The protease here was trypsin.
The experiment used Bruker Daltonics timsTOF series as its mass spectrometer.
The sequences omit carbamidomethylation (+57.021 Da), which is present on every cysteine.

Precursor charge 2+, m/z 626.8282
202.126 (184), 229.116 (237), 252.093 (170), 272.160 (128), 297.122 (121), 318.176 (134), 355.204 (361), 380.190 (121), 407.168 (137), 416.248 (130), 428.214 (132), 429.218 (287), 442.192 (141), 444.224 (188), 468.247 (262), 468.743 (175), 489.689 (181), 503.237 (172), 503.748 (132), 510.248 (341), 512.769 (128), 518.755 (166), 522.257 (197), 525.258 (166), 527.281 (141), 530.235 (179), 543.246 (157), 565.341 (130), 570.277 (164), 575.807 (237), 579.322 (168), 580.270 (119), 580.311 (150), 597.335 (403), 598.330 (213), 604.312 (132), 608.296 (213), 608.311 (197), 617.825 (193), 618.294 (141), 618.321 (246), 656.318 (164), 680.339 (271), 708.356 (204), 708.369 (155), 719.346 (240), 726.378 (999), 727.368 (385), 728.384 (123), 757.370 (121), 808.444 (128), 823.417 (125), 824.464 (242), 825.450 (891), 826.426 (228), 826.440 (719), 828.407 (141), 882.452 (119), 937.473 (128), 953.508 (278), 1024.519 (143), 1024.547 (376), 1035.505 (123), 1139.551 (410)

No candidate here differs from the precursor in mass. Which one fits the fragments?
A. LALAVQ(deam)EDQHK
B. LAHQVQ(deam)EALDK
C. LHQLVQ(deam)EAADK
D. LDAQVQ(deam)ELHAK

LDAQVQ(deam)ELHAK, candidate D.

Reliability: high, 99%
Labelled peaks:
ion	m/z
y3	355.204
y5	597.335
y6	726.378
y7	825.450
y8	953.508
y9	1024.547
y9^2	512.769
y10	1139.551
y10^2	570.277
b2	229.116
b4	428.214
b5	527.281
b6	656.318
b9	1035.505
y5-18	579.322
y5-17	580.311
y6-18	708.369
y8-18^2	468.247
y8-17^2	468.743
b5-17	510.248
a3	272.160
precursor-18^2	617.825
precursor-17^2	618.321
internal ELH	380.190